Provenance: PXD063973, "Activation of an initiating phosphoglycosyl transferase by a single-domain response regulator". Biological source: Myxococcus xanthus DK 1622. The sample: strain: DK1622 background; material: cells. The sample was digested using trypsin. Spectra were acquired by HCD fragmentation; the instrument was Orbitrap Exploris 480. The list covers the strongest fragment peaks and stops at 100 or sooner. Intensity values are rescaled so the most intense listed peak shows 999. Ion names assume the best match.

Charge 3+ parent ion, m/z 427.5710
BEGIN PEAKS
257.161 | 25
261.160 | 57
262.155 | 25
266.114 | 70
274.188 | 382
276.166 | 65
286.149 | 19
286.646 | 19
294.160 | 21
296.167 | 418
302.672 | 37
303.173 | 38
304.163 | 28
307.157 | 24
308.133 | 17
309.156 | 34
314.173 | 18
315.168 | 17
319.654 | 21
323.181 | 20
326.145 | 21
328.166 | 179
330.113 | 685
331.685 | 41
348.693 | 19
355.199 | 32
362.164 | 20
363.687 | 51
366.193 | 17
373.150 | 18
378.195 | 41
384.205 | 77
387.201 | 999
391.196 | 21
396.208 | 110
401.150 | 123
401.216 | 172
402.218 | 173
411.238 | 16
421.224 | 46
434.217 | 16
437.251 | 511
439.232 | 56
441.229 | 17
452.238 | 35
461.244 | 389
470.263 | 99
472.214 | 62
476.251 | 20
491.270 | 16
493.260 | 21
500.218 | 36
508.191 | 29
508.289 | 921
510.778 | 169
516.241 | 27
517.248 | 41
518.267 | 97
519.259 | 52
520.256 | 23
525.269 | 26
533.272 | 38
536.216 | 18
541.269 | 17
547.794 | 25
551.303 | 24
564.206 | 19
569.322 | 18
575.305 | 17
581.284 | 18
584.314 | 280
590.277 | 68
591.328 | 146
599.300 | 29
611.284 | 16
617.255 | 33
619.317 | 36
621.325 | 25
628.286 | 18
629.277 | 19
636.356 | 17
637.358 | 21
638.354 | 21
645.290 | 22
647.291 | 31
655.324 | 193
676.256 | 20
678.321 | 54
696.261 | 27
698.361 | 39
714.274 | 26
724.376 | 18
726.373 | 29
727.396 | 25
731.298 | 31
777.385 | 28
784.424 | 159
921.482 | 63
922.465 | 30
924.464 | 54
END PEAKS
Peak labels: 261.160 [b2], 355.199 [y3-H2O], 384.205 [y7-NH3++], 452.238 [y8-H2O++], 461.244 [y8++], 470.263 [y4], 510.778 [y9++], 575.305 [y10-H2O++], 584.314 [y10++], 599.300 [y5], 727.396 [y6], 784.424 [y7], 921.482 [y8]
Interpretation: LFVHGKEPEPK
Estimated probability: 0.99
Modified residues: none
Formula: C60H93N15O16
Calculated monoisotopic mass: 1279.6925 Da
Mass error: -1.0 ppm
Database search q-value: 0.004
Protein match: Calcineurin-like phosphoesterase domain-containing protein (MXAN_4186, Q1D4R2)
Observed mass: 1279.691 Da
Residues whose order the peaks leave open: P8-K11